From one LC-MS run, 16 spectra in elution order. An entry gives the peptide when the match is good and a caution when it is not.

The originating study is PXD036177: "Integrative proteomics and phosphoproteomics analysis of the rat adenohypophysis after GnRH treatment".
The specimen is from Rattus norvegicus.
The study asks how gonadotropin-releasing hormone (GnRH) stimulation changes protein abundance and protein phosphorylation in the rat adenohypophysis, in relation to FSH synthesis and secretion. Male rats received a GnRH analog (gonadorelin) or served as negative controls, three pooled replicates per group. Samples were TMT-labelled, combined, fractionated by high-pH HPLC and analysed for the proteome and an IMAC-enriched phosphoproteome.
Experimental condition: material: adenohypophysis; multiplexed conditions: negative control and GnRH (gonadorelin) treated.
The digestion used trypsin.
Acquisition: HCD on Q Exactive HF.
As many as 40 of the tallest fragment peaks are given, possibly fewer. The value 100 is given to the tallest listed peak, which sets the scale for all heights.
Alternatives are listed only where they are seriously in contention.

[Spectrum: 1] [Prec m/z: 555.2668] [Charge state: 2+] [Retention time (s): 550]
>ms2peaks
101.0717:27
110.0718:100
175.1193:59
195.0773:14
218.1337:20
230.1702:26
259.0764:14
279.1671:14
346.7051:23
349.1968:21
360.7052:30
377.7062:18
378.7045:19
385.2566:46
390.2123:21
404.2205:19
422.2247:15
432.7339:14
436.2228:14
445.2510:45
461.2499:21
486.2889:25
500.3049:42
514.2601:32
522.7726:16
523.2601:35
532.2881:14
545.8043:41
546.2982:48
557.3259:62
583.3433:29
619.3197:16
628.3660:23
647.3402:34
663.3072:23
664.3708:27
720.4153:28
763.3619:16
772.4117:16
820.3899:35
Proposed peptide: no confident match

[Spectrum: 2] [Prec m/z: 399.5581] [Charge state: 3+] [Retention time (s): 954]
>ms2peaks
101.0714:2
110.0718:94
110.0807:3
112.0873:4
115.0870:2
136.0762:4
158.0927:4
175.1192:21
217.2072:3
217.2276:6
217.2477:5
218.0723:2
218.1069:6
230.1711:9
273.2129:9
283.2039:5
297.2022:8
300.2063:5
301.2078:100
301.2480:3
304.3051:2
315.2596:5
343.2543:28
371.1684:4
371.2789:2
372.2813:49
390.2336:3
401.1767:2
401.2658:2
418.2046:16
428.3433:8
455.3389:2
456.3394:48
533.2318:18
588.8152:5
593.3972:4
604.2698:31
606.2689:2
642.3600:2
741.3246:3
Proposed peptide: [+229.1629]-LIHADQDR
Est. probability: 0.99
Alternatives: none in contention
Mods: a TMT 6/10/11-plex tag on the N-terminus
Precursor error: +1.0 ppm
Explained intensity: 59%
Order not fixed by the main ion series: Q6-D7
What each peak is: 175.1192 (y1) | 418.2046 (y3) | 533.2318 (y4) | 604.2698 (y5) | 741.3246 (y6) | 371.1684 (y6++) | 343.2543 (b1) | 456.3394 (b2) | 593.3972 (b3) | 297.2022 (b3++) | 390.2336 (b5++) | 158.0927 (y1-NH3) | 401.1767 (y3-NH3) | 315.2596 (a1) | 428.3433 (a2) | 101.0714 (imm. Q) | 110.0718 (imm. H) | 112.0873 (imm. R-NH3) | 230.1711 (whole tag)

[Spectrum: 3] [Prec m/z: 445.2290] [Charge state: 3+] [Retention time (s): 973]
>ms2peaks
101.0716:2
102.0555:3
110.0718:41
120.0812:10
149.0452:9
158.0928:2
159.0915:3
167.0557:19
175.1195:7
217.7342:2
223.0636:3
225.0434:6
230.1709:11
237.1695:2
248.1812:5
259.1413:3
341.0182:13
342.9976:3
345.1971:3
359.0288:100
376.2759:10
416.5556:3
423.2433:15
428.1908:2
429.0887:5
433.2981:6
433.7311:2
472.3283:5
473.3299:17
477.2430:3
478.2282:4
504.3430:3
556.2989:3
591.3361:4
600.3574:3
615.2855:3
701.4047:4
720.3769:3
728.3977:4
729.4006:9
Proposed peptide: [+229.1629]-DVFQHSQ[+0.9840]SR
Est. probability: 0.45
Alternatives: [+229.1629]-DVFQ[+0.9840]HSQSR (prob. 0.15)
The peaks do not settle the modification site.
What each peak is (best match): 175.1195 (y1) | 478.2282 (y4) | 615.2855 (y5) | 345.1971 (b1) | 591.3361 (b3) | 158.0928 (y1-NH3) | 101.0716 (imm. Q) | 110.0718 (imm. H) | 120.0812 (imm. F) | 230.1709 (whole tag)

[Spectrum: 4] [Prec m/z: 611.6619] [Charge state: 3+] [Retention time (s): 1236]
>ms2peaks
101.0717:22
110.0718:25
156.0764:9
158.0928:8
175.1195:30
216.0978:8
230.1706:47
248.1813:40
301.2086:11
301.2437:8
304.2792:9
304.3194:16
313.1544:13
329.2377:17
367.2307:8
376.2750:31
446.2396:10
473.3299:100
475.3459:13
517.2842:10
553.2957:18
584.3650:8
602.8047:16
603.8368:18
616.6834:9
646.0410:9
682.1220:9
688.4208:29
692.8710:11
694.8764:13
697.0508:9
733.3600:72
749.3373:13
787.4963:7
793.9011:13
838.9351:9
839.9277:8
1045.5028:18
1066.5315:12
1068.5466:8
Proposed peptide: [+229.1629]-ATDTDPSQVSQPK[+229.1629] via the M+1 peak
Est. probability: 0.60
Alternatives: [+229.1629]-ATDTDPSQ[+0.9840]VSQPK[+229.1629] (prob. 0.25)
The extra dalton could be deamidation or an isotope peak.
What each peak is (best match): 376.2750 (y1) | 473.3299 (y2) | 688.4208 (y4) | 787.4963 (y5) | 301.2086 (b1) | 517.2842 (b3) | 733.3600 (b5) | 1045.5028 (b8) | 584.3650 (y3-NH3) | 313.1544 (internal-PSQ) | 101.0717 (imm. Q) | 230.1706 (whole tag)

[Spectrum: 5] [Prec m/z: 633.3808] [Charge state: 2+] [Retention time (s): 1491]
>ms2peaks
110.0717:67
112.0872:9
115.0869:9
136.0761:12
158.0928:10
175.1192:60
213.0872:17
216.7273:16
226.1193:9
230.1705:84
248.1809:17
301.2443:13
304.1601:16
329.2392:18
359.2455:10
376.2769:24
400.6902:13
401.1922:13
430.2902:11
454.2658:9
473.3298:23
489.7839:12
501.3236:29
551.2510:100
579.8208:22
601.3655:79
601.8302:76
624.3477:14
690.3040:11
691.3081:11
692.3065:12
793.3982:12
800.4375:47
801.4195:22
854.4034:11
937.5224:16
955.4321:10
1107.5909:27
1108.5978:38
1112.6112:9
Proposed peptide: [+229.1629]-VAHQLQ[+0.9840]ALR
Est. probability: 0.95
Alternatives: none in contention
Mods: a TMT 6/10/11-plex tag on the N-terminus and deamidation on Q6
Precursor error: +1.3 ppm
Explained intensity: 38%
Order not fixed by the main ion series: A2-Q4, L5-Q6
What each peak is: 175.1192 (y1) | 359.2455 (y3) | 601.3655 (y5) | 937.5224 (y8) | 329.2392 (b1) | 454.2658 (b6++) | 489.7839 (b7++) | 158.0928 (y1-NH3) | 301.2443 (a1) | 110.0717 (imm. H) | 112.0872 (imm. R-NH3) | 230.1705 (whole tag)

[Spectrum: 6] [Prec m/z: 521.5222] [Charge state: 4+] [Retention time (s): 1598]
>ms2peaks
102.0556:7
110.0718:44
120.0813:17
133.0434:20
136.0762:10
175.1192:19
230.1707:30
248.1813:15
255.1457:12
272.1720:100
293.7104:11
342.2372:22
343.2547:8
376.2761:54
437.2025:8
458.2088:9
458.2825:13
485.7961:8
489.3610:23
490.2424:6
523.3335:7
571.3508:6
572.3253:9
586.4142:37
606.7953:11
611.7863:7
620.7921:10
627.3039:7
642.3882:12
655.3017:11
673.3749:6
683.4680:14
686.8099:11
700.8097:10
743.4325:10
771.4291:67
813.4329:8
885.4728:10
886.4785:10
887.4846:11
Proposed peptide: [+229.1629]-IN[+0.9840]NFC[+57.0215]HSHC[+57.0215]PPIK[+229.1629]
Est. probability: 0.98
Alternatives: none in contention
Mods: a TMT 6/10/11-plex tag on the N-terminus, deamidation on N2, carbamidomethylation on C5, carbamidomethylation on C9 and a TMT 6/10/11-plex tag on K13
Precursor error: +2.5 ppm
Explained intensity: 46%
Order not fixed by the main ion series: F4-H8
What each peak is: 376.2761 (y1) | 489.3610 (y2) | 586.4142 (y3) | 293.7104 (y3++) | 683.4680 (y4) | 342.2372 (y4++) | 343.2547 (b1) | 458.2825 (b2) | 572.3253 (b3) | 620.7921 (b8++) | 700.8097 (b9++) | 611.7863 (b8-H2O++) | 110.0718 (imm. H) | 120.0813 (imm. F) | 133.0434 (imm. C(cam)) | 230.1707 (whole tag)

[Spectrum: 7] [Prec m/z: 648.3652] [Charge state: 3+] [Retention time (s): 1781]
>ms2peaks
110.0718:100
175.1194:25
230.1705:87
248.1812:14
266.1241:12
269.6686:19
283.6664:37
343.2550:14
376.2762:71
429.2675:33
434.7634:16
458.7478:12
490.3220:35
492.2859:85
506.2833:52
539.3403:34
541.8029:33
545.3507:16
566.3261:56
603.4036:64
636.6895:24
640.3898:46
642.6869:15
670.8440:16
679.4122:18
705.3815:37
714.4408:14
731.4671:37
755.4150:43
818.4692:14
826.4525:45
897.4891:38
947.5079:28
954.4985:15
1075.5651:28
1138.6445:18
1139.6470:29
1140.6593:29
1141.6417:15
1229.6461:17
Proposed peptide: [+229.1629]-TTLC[+57.0215]IEQHQLNK[+229.1629]
Est. probability: 0.99
Alternatives: none in contention
Mods: a TMT 6/10/11-plex tag on the N-terminus, carbamidomethylation on C4 and a TMT 6/10/11-plex tag on K12
Precursor error: +1.3 ppm
Explained intensity: 43%
Order not fixed by the main ion series: T1-L3
What each peak is: 376.2762 (y1) | 490.3220 (y2) | 603.4036 (y3) | 731.4671 (y4) | 434.7634 (y5++) | 545.3507 (b3) | 705.3815 (b4) | 818.4692 (b5) | 947.5079 (b6) | 1075.5651 (b7) | 670.8440 (b9++) | 714.4408 (y4-NH3) | 642.6869 (precursor-NH3+++) | 110.0718 (imm. H) | 230.1705 (whole tag)

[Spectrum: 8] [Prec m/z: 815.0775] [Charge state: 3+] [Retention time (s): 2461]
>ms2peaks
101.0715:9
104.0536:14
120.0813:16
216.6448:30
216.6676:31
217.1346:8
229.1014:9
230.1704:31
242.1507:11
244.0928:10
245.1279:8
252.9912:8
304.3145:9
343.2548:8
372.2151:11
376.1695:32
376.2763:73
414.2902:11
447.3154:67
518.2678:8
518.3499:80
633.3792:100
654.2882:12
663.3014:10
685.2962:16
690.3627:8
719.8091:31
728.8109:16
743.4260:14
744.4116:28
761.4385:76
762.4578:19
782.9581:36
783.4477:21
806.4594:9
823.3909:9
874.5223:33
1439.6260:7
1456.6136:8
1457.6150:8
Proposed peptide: MPFPVNHGASSEDSLLQDAAK[+229.1629]
Est. probability: 0.99
Alternatives: none in contention
Mods: a TMT 6/10/11-plex tag on K21
Precursor error: +2.2 ppm
Explained intensity: 76%
Order not fixed by the main ion series: M1-P2, P4-H7, G8-D13
What each peak is: 376.2763 (y1) | 447.3154 (y2) | 518.3499 (y3) | 633.3792 (y4) | 761.4385 (y5) | 874.5223 (y6) | 229.1014 (b2) | 376.1695 (b3) | 823.3909 (b7) | 685.2962 (b13++) | 1456.6136 (b14) | 728.8109 (b14++) | 743.4260 (y5-H2O) | 744.4116 (y5-NH3) | 372.2151 (y5-H2O++) | 719.8091 (b14-H2O++) | 217.1346 (internal-PF-CO) | 242.1507 (internal-LQ) | 244.0928 (internal-QD) | 245.1279 (internal-PF) | 101.0715 (imm. Q) | 104.0536 (imm. M) | 120.0813 (imm. F) | 230.1704 (whole tag) | 1457.6150 (b14 isotope)

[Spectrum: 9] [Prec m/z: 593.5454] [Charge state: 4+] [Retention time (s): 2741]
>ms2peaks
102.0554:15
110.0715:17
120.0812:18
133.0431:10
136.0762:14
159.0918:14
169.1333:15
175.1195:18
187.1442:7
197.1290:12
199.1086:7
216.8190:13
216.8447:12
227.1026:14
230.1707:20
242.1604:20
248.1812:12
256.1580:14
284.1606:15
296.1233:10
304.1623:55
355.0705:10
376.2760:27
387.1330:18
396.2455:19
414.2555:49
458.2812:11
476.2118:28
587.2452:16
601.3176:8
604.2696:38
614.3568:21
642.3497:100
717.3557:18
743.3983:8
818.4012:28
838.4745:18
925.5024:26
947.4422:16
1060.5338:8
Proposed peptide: [+229.1629]-PSPMPVSPEC[+57.0215]LETLQGDER
Est. probability: 0.99
Alternatives: none in contention
Mods: a TMT 6/10/11-plex tag on the N-terminus and carbamidomethylation on C10
Precursor error: +5.3 ppm
Explained intensity: 73%
Order not fixed by the main ion series: P1-S2, P3-M4, P5-V6, P8-C10, G16-D17
What each peak is: 175.1195 (y1) | 304.1623 (y2) | 476.2118 (y4) | 604.2696 (y5) | 717.3557 (y6) | 818.4012 (y7) | 947.4422 (y8) | 1060.5338 (y9) | 414.2555 (b2) | 642.3497 (b4) | 838.4745 (b6) | 925.5024 (b7) | 587.2452 (y5-NH3) | 396.2455 (b2-H2O) | 614.3568 (a4) | 169.1333 (internal-PV-CO) | 197.1290 (internal-PV) | 199.1086 (internal-PE-CO) | 227.1026 (internal-PE) | 284.1606 (internal-PVS) | 387.1330 (internal-PEC[+57.0215]) | 102.0554 (imm. E) | 133.0431 (imm. C(cam)) | 230.1707 (whole tag)

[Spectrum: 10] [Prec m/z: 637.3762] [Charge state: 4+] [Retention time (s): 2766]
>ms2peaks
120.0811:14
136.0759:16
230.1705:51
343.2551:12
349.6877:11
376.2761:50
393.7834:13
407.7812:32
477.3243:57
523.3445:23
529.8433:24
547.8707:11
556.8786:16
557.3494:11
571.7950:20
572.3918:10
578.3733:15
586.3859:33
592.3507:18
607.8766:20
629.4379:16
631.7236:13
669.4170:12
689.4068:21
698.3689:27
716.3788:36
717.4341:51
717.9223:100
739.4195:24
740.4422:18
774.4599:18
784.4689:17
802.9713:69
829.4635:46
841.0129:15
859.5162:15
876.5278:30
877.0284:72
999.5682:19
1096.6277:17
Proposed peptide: [+229.1629]-VNN[+0.9840]ASLIGLGYTQSLRPGVK[+229.1629]
Est. probability: 0.45
Alternatives: [+229.1629]-VN[+0.9840]NASLIGLGYTQSLRPGVK[+229.1629] (prob. 0.40)
The peaks do not settle the modification site.
What each peak is (best match): 376.2761 (y1) | 557.3494 (y8++) | 607.8766 (y9++) | 689.4068 (y10++) | 717.9223 (y11++) | 774.4599 (y12++) | 802.9713 (y13++) | 859.5162 (y14++) | 716.3788 (b5) | 829.4635 (b6) | 999.5682 (b8) | 698.3689 (b5-H2O) | 136.0759 (imm. Y) | 230.1705 (whole tag)

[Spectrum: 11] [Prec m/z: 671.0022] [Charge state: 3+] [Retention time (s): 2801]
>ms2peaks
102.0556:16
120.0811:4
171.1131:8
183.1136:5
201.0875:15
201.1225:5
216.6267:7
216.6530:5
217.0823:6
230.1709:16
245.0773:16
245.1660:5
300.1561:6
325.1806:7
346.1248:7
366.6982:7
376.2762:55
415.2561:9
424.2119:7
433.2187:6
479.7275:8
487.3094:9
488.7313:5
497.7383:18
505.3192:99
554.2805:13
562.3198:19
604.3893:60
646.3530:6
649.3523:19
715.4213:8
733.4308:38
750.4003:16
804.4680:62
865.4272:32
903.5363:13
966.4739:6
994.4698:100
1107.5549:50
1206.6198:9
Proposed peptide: [+229.1629]-QGFSTMPEAEASVRDR via the M+1 peak
Est. probability: 0.80
Alternatives: none in contention
What each peak is: 562.3198 (b3) | 649.3523 (b4) | 750.4003 (b5) | 102.0556 (imm. E) | 120.0811 (imm. F) | 230.1709 (whole tag)

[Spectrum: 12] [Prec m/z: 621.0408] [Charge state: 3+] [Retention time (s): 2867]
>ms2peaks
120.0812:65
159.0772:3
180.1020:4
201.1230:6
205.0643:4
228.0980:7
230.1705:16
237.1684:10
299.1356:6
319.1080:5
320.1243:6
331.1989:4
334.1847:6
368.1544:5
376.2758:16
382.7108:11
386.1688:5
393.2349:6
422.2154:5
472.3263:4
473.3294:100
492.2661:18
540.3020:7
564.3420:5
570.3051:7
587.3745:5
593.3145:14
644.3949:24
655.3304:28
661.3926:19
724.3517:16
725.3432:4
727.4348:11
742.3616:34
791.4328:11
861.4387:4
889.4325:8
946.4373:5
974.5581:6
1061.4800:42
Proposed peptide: [+229.1629]-GP[+15.9949]P[+15.9949]GPPPLILPGMK[+229.1629]
Est. probability: 0.35
Alternatives: none in contention
What each peak is: 376.2758 (y1) | 564.3420 (y3) | 661.3926 (y4) | 331.1989 (y4++) | 570.3051 (b4) | 974.5581 (b8) | 230.1705 (whole tag)

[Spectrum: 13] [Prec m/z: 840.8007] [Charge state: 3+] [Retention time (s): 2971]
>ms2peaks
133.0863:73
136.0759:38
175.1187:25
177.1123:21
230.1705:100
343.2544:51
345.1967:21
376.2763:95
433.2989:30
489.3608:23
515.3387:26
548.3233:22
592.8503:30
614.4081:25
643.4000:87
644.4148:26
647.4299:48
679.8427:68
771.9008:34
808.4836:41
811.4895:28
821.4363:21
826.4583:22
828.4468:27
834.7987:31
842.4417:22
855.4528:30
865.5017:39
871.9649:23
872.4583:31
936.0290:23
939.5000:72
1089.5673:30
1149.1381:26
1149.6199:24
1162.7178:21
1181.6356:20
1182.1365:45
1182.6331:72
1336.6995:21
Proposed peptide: [+229.1629]-LTAQPAPSPEDLALSMGTIK[+229.1629] plus a sodium ion in place of a proton (+21.982 Da), site not determined
Est. probability: 0.40
Alternatives: none in contention
What each peak is: 376.2763 (y1) | 489.3608 (y2) | 647.4299 (y4) | 865.5017 (y6) | 1162.7178 (y9) | 855.4528 (y14++) | 939.5000 (y16++) | 1089.5673 (y19++) | 343.2544 (b1) | 515.3387 (b3) | 643.4000 (b4) | 811.4895 (b6) | 834.7987 (precursor-H2O+++) | 230.1705 (whole tag)

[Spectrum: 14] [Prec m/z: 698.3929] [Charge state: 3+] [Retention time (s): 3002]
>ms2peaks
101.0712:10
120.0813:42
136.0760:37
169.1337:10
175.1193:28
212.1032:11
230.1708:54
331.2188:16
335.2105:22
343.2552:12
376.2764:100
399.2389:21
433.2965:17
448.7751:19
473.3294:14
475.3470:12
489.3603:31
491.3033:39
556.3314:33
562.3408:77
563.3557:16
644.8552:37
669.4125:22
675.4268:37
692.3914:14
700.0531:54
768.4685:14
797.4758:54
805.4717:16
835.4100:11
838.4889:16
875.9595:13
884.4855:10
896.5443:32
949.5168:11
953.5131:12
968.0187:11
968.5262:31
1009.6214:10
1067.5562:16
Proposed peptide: not identified

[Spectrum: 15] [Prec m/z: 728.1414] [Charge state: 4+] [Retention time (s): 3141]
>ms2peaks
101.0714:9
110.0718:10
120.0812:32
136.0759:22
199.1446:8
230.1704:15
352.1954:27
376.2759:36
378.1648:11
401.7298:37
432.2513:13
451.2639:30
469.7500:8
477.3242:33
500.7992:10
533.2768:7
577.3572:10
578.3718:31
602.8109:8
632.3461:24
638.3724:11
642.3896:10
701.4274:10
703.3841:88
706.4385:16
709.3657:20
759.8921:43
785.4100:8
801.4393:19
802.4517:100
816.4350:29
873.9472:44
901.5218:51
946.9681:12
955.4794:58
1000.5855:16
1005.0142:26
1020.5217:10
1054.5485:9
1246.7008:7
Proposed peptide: unknown

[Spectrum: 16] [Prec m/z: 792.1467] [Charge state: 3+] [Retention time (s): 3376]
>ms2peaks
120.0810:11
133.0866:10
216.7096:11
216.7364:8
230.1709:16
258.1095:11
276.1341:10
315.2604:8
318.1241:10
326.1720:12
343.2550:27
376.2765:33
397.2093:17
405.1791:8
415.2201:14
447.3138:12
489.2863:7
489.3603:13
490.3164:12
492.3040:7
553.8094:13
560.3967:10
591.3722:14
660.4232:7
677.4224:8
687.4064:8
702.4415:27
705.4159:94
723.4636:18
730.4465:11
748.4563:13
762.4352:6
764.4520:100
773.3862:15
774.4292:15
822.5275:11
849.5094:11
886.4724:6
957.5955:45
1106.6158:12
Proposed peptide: [+229.1629]-YVPIFQEIVVPSLNVAK[+229.1629]
Est. probability: 0.99
Alternatives: none in contention
Mods: a TMT 6/10/11-plex tag on the N-terminus and a TMT 6/10/11-plex tag on K17
Precursor error: +4.4 ppm
Explained intensity: 27%
Order not fixed by the main ion series: Y1-V2, P3-I4, Q6-E7, I8-V10, P11-L13, N14-V15
What each peak is: 376.2765 (y1) | 447.3138 (y2) | 660.4232 (y4) | 957.5955 (y7) | 492.3040 (b2) | 702.4415 (b4) | 849.5094 (b5) | 1106.6158 (b7) | 405.1791 (internal-FQE) | 120.0810 (imm. F) | 230.1709 (whole tag)